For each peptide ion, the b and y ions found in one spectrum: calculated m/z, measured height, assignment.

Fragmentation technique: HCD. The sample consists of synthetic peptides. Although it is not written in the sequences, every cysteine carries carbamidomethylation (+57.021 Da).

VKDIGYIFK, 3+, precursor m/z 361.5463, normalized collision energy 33
147.113; 59 y_1 | 204.136; 3 y_3++ | 228.171; 7 b_2 | 285.668; 1 y_4++ | 294.181; 100 y_2 |
343.198; 16 b_3 | 407.265; 30 y_3 | 492.282; 2 y_8++ | 513.303; 6 b_5 | 570.329; 6 y_4 |
627.350; 6 y_5 | 676.366; 2 b_6 | 740.434; 2 y_6 | 855.461; 3 y_7

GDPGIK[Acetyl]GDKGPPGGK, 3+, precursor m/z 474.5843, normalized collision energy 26
173.056; 14 b_2 | 358.208; 3 y_4 | 455.261; 5 y_5 | 491.769; 8 y_10++ | 512.283; 8 y_6 |
548.311; 5 y_11++ | 576.822; 22 y_12++ | 610.320; 5 b_6 | 625.349; 100 y_13++ | 812.426; 3 y_9

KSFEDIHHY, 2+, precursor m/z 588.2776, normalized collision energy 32
182.081; 5 y_1 | 216.134; 12 b_2 | 319.140; 100 y_2 | 363.203; 2 b_3 | 429.211; 4 b_7++ |
456.199; 36 y_3 | 492.245; 4 b_4 | 497.741; 20 b_8++ | 524.230; 4 y_8++ | 569.283; 19 y_4 |
607.272; 17 b_5 | 684.310; 18 y_5 | 720.356; 14 b_6 | 813.353; 19 y_6 | 857.415; 91 b_7 |
960.421; 38 y_7 | 1047.453; 77 y_8

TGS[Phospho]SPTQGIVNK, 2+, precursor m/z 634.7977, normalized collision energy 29
147.113; 13 y_1 | 159.076; 16 b_2 | 261.156; 39 y_2 | 326.075; 9 b_3 | 360.224; 39 y_3 |
428.748; 40 y_8++ | 472.264; 6 y_9++ | 473.308; 5 y_4 | 530.330; 32 y_5 | 658.388; 15 y_6 |
759.436; 26 y_7 | 856.489; 100 y_8 | 943.521; 18 y_9 | 1008.440; 2 b_10 | 1110.519; 3 y_10 |
1122.483; 1 b_11

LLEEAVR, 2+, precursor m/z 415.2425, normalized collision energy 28
175.119; 6 y_1 | 227.175; 17 b_2 | 274.187; 2 y_2 | 345.224; 8 y_3 | 358.701; 3 y_6++ |
474.267; 20 y_4 | 603.310; 100 y_5 | 716.394; 27 y_6

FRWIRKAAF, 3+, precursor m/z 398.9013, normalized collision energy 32
166.086; 100 y_1 | 237.123; 6 y_2 | 245.632; 1 b_3++ | 304.177; 8 b_2 | 380.224; 15 b_5++ |
444.272; 52 b_6++ | 446.264; 3 y_7++ | 479.790; 54 b_7++ | 490.256; 5 b_3 | 515.309; 59 b_8++ |
524.314; 76 y_8++ | 592.357; 2 y_5 | 603.340; 6 b_4 | 705.441; 2 y_6 | 759.441; 7 b_5

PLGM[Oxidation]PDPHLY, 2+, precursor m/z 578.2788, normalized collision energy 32
182.081; 13 y_1 | 211.144; 23 b_2 | 268.166; 32 b_3 | 295.165; 11 y_2 | 415.201; 47 b_4 |
431.200; 41 b_8++ | 432.224; 20 y_3 | 444.700; 2 y_7++ | 487.742; 6 b_9++ | 512.254; 3 b_5 |
529.277; 100 y_4 | 627.281; 74 b_6 | 644.304; 1 y_5 | 724.333; 5 b_7 | 741.357; 27 y_6 |
861.392; 12 b_8 | 888.392; 3 y_7 | 945.413; 25 y_8 | 1058.498; 8 y_9

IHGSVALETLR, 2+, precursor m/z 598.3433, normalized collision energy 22
251.150; 65 b_2 | 308.172; 9 b_3 | 395.204; 2 b_4 | 494.272; 7 b_5 | 518.293; 5 y_4 |
541.801; 78 y_10++ | 565.309; 5 b_6 | 631.377; 3 y_5 | 702.414; 13 y_6 | 801.483; 7 y_7 |
888.515; 9 y_8 | 945.536; 100 y_9